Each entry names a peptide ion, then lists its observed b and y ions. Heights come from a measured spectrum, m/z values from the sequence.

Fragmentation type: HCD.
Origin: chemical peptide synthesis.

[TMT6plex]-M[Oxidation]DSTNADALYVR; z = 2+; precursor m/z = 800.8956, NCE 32
[175.119,360] y1
[274.187,50] y2
[377.206,50] b1
[437.251,50] y3
[492.233,90] b2
[550.335,40] y4
[579.265,20] b3
[621.372,1000] y5
[680.312,20] b4
[736.399,60] y6
[794.355,30] b5
[807.436,50] y7
[865.392,20] b6
[921.479,120] y8
[980.419,180] b7
[1022.527,90] y9
[1051.456,90] b8
[1109.559,350] y10
[1164.540,60] b9
[1224.585,180] y11
[1327.604,30] b10
[1426.672,30] b11

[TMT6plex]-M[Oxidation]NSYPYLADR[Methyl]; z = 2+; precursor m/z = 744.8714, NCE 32
[189.135,1000] y1
[304.162,30] y2
[375.199,50] y3
[377.206,90] b1
[488.283,30] y4
[491.249,30] b2
[578.281,60] b3
[651.346,30] y5
[741.344,210] b4
[748.399,260] y6
[838.397,10] b5
[911.462,70] y7
[998.494,60] y8
[1001.460,60] b6
[1112.537,150] y9
[1114.544,30] b7
[1185.581,20] b8
[1300.608,70] b9

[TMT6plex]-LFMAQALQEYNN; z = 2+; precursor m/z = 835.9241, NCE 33
[133.061,80] y1
[247.104,280] y2
[343.254,130] b1
[410.167,40] y3
[490.323,150] b2
[621.363,370] b3
[692.400,350] b4
[820.459,700] b5
[891.496,1000] b6
[1004.580,550] b7
[1132.639,200] b8
[1261.681,230] b9

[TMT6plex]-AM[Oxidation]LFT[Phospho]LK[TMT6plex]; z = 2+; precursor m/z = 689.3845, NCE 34
[301.207,430] b1
[376.276,690] y1
[448.243,210] b2
[489.360,1000] y2
[561.327,180] b3
[670.374,20] y3
[708.395,170] b4
[817.442,20] y4

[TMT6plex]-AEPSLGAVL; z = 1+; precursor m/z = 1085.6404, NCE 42
[231.170,20] y2
[301.207,980] b1
[430.250,1000] b2
[527.303,170] b3
[614.335,280] b4
[727.419,80] b5
[784.440,200] b6
[855.477,50] b7
[954.546,10] b8

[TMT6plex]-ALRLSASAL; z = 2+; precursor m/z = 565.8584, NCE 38
[132.102,520] y1
[203.139,540] y2
[290.171,130] y3
[301.207,380] b1
[342.242,120] b4^2
[385.758,220] b5^2
[414.291,290] b2
[421.276,260] b6^2
[464.793,1000] b7^2
[500.311,1000] b8^2
[561.324,50] y6
[570.393,90] b3
[717.425,60] y7
[830.509,210] y8
[841.546,100] b6
[928.578,140] b7
[999.615,90] b8

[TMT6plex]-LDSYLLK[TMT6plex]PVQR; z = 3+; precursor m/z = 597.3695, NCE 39
[175.119,560] y1
[303.178,40] y2
[343.254,170] b1
[428.782,40] y5^2
[458.281,460] b2
[485.324,50] y6^2
[499.299,410] y4
[541.866,60] y7^2
[545.313,200] b3
[623.398,60] y8^2
[646.405,1000] b7^2
[666.914,450] y9^2
[708.377,360] b4
[724.427,220] y10^2
[744.466,150] b9^2
[808.495,310] b10^2
[821.461,310] b5
[856.557,120] y5
[934.545,110] b6
[969.641,60] y6
[1082.725,30] y7